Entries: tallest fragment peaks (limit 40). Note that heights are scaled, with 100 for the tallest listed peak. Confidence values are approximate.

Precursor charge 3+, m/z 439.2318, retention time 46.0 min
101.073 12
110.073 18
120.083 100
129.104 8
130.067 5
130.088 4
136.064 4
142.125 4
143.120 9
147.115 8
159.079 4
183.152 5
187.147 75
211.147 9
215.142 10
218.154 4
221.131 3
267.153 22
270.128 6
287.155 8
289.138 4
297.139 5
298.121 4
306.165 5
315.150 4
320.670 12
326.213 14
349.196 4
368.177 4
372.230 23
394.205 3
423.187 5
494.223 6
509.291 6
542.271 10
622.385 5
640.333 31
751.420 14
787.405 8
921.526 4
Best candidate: TIQWFPGHMAK
Confidence: 99%
Modified residues: none | Chemical formula: C62H90N16O14S | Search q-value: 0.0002 | Stretches of unproven order: T1-I2, Q3-W4, P6-H8
Fragment ions:
101.07 → immonium Q
110.07 → immonium H
120.08 → immonium F
129.10 → y1-H2O
130.09 → y1-NH3
147.12 → y1
187.15 → a2
215.14 → b2
218.15 → y2
287.16 → int QW-CO
315.15 → int QW
320.67 → y6^2
349.20 → y3
394.21 → y7^2
423.19 → int PGHM
494.22 → int PGHMA
640.33 → y6
787.41 → y7

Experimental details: Conditions of this sample: material: bacterial cells; medium: meat simulation medium; time: exponential growth phase. Proteins were cut into peptides with trypsin. The peptide ions were fragmented by HCD; the mass spectrometer was Q Exactive HF-X.